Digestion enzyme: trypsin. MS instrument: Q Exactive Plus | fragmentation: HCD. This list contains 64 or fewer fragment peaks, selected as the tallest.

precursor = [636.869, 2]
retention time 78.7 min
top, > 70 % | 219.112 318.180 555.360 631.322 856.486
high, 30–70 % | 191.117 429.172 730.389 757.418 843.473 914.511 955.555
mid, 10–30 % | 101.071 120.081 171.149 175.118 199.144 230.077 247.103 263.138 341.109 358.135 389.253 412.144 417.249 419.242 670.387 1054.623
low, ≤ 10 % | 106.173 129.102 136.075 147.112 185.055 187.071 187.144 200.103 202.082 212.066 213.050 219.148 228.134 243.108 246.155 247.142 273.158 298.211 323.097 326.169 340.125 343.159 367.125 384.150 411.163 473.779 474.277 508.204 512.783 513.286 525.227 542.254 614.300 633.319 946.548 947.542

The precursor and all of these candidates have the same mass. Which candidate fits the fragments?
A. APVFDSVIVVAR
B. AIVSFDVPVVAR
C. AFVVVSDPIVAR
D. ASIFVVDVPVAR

C. Matched b and y ions stand at 2 for A, 3 for B, 11 for C and 2 for D.

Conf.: confident
Peak annotations: imm(F) = 120.081, internal-VV-28 = 171.149, y1 = 175.118, a2 = 191.117, internal-VV = 199.144, b2 = 219.112, internal-FV-28 = 219.148, y2 = 246.155, internal-FV = 247.142, internal-VVV = 298.211, b3 = 318.180, internal-DPI = 326.169, a4 = 389.253, b4 = 417.249, y5 = 555.360, y6 = 670.387, y7 = 757.418, y8 = 856.486, y9 = 955.555, y10 = 1054.623
Apparently also in the isolation window: DNQALVPDLMR, charge 2, m/z 636.33; its peaks: b2 = 230.077, b3 = 358.135, y3 = 419.242, b4 = 429.172, b5 = 542.254, y5 = 631.322, y6 = 730.389, y7 = 843.473, y8 = 914.511